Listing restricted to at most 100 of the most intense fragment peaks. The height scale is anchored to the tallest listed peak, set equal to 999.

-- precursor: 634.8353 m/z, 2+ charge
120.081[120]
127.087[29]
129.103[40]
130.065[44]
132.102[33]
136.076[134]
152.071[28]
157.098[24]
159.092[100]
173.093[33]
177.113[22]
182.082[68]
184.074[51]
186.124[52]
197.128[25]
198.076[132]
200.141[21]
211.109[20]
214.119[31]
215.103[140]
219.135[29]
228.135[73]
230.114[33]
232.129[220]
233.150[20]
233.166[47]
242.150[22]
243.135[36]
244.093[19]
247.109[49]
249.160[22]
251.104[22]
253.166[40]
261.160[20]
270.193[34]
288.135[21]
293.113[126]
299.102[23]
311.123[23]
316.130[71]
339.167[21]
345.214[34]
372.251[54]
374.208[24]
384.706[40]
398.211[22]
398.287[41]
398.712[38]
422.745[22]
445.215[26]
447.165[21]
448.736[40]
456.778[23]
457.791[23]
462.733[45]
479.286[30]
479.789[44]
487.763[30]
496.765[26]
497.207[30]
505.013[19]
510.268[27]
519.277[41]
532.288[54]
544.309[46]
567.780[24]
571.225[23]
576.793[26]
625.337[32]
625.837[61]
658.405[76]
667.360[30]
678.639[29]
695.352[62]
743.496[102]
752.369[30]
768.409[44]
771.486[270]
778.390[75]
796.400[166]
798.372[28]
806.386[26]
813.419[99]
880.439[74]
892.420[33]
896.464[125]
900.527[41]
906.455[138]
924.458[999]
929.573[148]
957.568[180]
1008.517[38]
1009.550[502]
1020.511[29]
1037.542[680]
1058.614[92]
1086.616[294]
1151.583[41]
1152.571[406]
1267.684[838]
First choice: FLRDYTQINV
Estimated probability: 0.99
Could also be: none
PTMs: none; Elemental formula: C58H89N15O17; Explained intensity: 45%; Source protein: Probable ATP-dependent RNA helicase DDX17 (DDX17, Q92841); Location: 370-379; Order not shown by the fragments: F1-L2, R3-D4
Explained peaks: 232.129 -> y2; 345.214 -> y3; 1008.517 -> y8; 261.160 -> b2; 532.288 -> b4; 695.352 -> b5; 796.400 -> b6; 924.458 -> b7; 462.733 -> b7^2+; 1037.542 -> b8; 519.277 -> b8^2+; 1151.583 -> b9; 214.119 -> y2-18; 215.103 -> y2-17; 778.390 -> b6-18; 906.455 -> b7-18; 1020.511 -> b8-17; 510.268 -> b8-18^2+; 567.780 -> b9-17^2+; 233.166 -> a2; 667.360 -> a5; 768.409 -> a6; 896.464 -> a7; 1009.550 -> a8; 625.837 -> precursor-18^2+; 120.081 -> imm. F; 136.076 -> imm. Y

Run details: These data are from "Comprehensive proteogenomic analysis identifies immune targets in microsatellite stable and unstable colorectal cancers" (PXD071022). The sample comes from Homo sapiens. The peptides were measured without protease digestion. Instrument used: Orbitrap Ascend.